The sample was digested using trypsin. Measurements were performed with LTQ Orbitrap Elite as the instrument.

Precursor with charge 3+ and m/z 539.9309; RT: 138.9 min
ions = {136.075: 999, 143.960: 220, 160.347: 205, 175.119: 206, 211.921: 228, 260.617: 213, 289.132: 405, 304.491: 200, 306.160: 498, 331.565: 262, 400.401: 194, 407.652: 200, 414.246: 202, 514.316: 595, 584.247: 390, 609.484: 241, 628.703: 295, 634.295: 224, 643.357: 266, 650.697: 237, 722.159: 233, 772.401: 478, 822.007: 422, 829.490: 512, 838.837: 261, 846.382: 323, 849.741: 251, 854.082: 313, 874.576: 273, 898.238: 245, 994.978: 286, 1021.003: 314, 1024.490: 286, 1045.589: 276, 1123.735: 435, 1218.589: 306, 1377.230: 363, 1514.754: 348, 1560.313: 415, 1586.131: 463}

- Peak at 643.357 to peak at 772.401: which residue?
  The interval measures 129.044 and matches glutamate (E), residue mass 129.043.

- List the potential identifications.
  [TMT6plex]-NAVEEYVYDMR (confident)

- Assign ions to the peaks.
  136.075 immonium Y, 175.119 y1, 289.132 y2-NH3, 306.160 y2, 514.316 b3, 584.247 y4, 643.357 b4, 772.401 b5, 846.382 y6

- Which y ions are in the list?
  y1, y2, y4 and y6.